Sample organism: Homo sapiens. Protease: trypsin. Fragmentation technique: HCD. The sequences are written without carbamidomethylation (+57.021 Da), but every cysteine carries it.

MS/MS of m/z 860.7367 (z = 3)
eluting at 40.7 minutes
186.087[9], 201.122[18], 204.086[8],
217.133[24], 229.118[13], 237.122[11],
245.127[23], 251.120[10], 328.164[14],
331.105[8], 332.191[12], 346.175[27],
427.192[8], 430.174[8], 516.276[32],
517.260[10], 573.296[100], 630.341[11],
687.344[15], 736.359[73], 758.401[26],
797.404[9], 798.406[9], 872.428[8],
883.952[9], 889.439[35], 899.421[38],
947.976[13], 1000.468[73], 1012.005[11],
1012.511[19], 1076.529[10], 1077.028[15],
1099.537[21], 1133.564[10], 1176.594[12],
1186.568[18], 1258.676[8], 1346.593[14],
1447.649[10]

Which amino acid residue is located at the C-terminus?
Lysine [K].

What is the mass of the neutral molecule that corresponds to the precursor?
2579.188 Da, from (m/z − 1.00728) × 3.

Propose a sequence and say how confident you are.
TTKADIQMPFTCSVTYYGPSGQK, probable

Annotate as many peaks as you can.
186.087 -> internal GQ | 201.122 -> internal VT | 217.133 -> internal PF-CO | 229.118 -> internal DI | 245.127 -> internal PF | 328.164 -> internal PFT-H2O | 332.191 -> y3 | 346.175 -> internal PFT | 516.276 -> y5 | 517.260 -> b5 | 573.296 -> y6 | 630.341 -> b6 | 736.359 -> y7 | 758.401 -> b7 | 889.439 -> b8 | 899.421 -> y8 | 1000.468 -> y9 | 1099.537 -> y10 | 1133.564 -> b10 | 1186.568 -> y11 | 1346.593 -> y12 | 1447.649 -> y13

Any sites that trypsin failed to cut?
After K3; 1 in total.

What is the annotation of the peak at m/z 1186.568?
m/z 1186.568 corresponds to y11, i.e. the last 11 residues (SVTYYGPSGQK), charge 1+.

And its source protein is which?
CD166 antigen (ALCAM, Q13740), residues 209 to 231.

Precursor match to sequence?
Using the theoretical m/z of 860.7418, one obtains an error of -5.9 ppm.